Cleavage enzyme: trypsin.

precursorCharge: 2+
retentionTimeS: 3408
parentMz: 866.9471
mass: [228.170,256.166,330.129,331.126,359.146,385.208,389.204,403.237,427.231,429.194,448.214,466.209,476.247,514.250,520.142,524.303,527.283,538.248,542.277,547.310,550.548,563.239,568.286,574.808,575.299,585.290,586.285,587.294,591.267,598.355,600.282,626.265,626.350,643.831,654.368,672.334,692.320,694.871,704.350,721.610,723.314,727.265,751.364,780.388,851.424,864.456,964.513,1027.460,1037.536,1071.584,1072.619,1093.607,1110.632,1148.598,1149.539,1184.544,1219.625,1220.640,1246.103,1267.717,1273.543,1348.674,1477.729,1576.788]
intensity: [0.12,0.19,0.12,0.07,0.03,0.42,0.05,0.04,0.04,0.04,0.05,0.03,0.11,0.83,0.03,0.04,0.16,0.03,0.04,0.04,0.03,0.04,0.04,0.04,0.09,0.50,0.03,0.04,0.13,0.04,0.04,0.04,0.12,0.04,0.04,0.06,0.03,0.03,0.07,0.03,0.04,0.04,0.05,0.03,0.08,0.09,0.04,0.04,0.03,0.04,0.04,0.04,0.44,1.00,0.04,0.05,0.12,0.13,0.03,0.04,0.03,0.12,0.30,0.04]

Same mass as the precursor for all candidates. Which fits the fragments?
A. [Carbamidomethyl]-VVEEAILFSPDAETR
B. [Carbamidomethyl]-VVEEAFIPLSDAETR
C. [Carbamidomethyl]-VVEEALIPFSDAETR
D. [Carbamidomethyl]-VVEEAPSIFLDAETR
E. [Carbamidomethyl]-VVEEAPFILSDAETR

D
Matches among the b and y ions: 12 for A, 12 for B, 12 for C, 15 for D and 12 for E.

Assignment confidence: 90%
Matched peaks:
| m/z | ion |
|---|---|
| 228.170 | a2 |
| 256.166 | b2 |
| 330.129 | int(EEA) |
| 385.208 | b3 |
| 476.247 | y4 |
| 514.250 | b4 |
| 574.808 | y10²⁺ |
| 585.290 | b5 |
| 591.267 | y5 |
| 704.350 | y6 |
| 751.364 | b7-H2O |
| 780.388 | y14-NH3²⁺ |
| 851.424 | y7 |
| 864.456 | b8-H2O |
| 964.513 | y8 |
| 1148.598 | y10 |
| 1219.625 | y11 |
| 1348.674 | y12 |
| 1477.729 | y13 |
| 1576.788 | y14 |